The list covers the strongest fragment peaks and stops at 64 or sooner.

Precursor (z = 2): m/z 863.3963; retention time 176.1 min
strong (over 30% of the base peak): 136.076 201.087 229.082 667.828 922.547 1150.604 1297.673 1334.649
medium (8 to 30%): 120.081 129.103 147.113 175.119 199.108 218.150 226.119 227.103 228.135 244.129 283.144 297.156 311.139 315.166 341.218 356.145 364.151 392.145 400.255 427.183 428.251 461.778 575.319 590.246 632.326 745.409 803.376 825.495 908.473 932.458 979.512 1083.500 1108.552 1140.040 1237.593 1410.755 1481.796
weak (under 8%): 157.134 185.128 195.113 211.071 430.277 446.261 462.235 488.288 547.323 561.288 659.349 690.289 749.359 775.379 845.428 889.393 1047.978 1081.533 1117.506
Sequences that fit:
* (ac)-DAYPEEAYIADLDAK 70%
Precursor neutral mass: 1724.778 Da
Matched peaks: y1-H2O (129.103), immonium Y (136.076), y1 (147.113), int(IA-CO) (157.134), int(IA) (185.128), int(PE-CO) (199.108), a2 (201.087), b2-H2O (211.071), y2 (218.150), int(PE) (227.103), b2 (229.082), y3-H2O (315.166), int(PEE) (356.145), a3 (364.151), b3 (392.145), int(PEEA) (427.183), y4-H2O (428.251), y4 (446.261), y5 (561.288), int(PEEAY) (590.246), y6 (632.326), y12²⁺ (667.828), y7 (745.409), y13²⁺ (749.359), y8 (908.473), y9 (979.512), y10 (1108.552), y11 (1237.593), y12 (1334.649)

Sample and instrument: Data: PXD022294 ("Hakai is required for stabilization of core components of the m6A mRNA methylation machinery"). Taxonomy: Drosophila melanogaster. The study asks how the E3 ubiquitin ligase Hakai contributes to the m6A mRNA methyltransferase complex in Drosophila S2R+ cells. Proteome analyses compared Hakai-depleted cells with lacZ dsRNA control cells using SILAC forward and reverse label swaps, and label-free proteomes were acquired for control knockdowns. Sample details: strain: S2R+; material: cells; genotype: control knockdown (lacZ dsRNA). Enzyme: trypsin. Precursors were fragmented using HCD; instrument: Q Exactive Plus.